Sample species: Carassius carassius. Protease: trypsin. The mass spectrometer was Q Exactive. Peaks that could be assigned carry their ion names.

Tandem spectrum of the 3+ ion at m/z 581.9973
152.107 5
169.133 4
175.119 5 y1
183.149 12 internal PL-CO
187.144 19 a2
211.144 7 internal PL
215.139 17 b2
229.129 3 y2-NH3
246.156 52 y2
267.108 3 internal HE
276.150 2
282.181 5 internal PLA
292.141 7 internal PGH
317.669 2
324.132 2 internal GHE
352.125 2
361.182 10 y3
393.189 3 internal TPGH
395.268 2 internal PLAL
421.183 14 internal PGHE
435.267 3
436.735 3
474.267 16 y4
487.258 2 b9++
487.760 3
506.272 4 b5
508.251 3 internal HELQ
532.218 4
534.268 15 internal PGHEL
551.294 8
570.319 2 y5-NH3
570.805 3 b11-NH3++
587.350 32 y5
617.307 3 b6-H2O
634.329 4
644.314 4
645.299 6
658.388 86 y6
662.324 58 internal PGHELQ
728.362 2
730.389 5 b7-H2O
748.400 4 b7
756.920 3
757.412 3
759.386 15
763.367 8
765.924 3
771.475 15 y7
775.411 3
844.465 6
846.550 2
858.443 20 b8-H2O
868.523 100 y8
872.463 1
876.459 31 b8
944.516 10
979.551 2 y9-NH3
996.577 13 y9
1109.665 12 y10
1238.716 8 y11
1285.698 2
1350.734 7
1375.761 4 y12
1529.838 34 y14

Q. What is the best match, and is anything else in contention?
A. LTPGHELQPLALIDAR
Probability correct: 99%

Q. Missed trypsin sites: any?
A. Missed cleavages: none.

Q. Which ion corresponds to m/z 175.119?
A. The peak at m/z 175.119 belongs to y1, i.e. the last residue (R), charge 1+.

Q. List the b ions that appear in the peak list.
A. b2, b5, b7, b8 and b9.